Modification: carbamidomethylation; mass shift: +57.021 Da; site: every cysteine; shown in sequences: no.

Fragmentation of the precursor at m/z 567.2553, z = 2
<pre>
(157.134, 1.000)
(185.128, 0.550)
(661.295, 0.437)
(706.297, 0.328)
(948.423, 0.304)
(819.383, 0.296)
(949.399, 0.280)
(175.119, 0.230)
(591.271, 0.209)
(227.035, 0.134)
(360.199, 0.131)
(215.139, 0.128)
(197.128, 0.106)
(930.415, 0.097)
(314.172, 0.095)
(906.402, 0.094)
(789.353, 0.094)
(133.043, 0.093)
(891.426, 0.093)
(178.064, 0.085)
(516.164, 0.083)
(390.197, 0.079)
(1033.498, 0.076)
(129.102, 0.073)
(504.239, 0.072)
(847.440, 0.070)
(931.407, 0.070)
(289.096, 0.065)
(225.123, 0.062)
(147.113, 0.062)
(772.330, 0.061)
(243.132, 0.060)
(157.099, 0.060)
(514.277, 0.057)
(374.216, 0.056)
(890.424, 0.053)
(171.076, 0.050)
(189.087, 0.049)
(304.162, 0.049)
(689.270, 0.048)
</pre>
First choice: ALCQPMEER
Posterior probability: 0.99
Monoisotopic mass: 1132.5005 Da
Precursor error: -3.9 ppm
Cleavages seen: 5 of 8
Precursor neutral mass: 1132.496 Da
Peak assignments: 157.134 (a2) | 185.128 (b2) | 661.295 (y5) | 949.399 (y7) | 175.119 (y1) | 789.353 (y6) | 133.043 (immonium C(cam)) | 289.096 (internal-CQ) | 772.330 (y6-NH3) | 304.162 (y2)
Probably mixed in: ALELDSNNEK (2+, m/z 566.78): 147.113 (y1) | 314.172 (b3) | 390.197 (y3) | 504.239 (y4) | 591.271 (y5) | 706.297 (y6) | 819.383 (y7) | 948.423 (y8)

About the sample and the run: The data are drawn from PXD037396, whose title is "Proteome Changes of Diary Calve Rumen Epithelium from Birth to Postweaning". The sample comes from Bos taurus. Sample details: strain: Holstein; material: rumen epithelium. The enzyme used for digestion was trypsin. Fragmentation by HCD; spectra measured on Q Exactive HF.